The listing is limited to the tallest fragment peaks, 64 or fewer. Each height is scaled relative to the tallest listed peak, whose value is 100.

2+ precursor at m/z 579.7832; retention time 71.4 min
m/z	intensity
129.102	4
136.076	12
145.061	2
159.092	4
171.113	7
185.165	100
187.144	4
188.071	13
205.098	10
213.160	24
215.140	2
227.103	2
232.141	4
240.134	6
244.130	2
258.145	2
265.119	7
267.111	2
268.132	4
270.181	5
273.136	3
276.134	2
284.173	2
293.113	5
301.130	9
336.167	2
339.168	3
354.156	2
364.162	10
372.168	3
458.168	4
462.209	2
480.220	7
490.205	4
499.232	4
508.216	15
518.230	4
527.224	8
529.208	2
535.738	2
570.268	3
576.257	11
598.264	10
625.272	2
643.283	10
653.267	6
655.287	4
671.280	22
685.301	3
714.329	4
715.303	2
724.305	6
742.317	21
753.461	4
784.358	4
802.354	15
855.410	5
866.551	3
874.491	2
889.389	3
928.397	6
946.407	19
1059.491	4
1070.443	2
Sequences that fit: {"VIGSPEHYAW": "99%"}
Molecular formula: C55H75N13O15
Precursor mass error: +1.1 ppm
Intensity explained: 58%
Neutral mass: 1157.552 Da
Order not shown by the fragments: P5-E6, H7-Y8
Identified fragments: 185.165 [a2]; 213.160 [b2]; 946.407 [y8]; 802.354 [y6]; 136.076 [immonium Y]; 576.257 [y4]; 364.162 [PEH internal]; 598.264 [PEHYA internal]; 205.098 [y1]; 301.130 [HY internal]; 527.224 [PEHY internal]; 171.113 [IG internal]; 240.134 [IGS-H2O internal]; 928.397 [y8-H2O]; 270.181 [b3]; 159.092 [immonium W]; 1059.491 [y9]; 372.168 [HYA internal]; 889.389 [y7]; 273.136 [HY-CO internal]; 267.111 [EH internal]; 258.145 [IGS internal]; 276.134 [y2]; 227.103 [PE internal]; 145.061 [GS internal]

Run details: The biological source of the sample is Bombyx mori. Recorded for this sample: material: whole animal; time: pupa, day 3 post-pupation; stage: pupa. Enzyme used for proteolysis: trypsin. Acquisition: HCD on Orbitrap Exploris 480.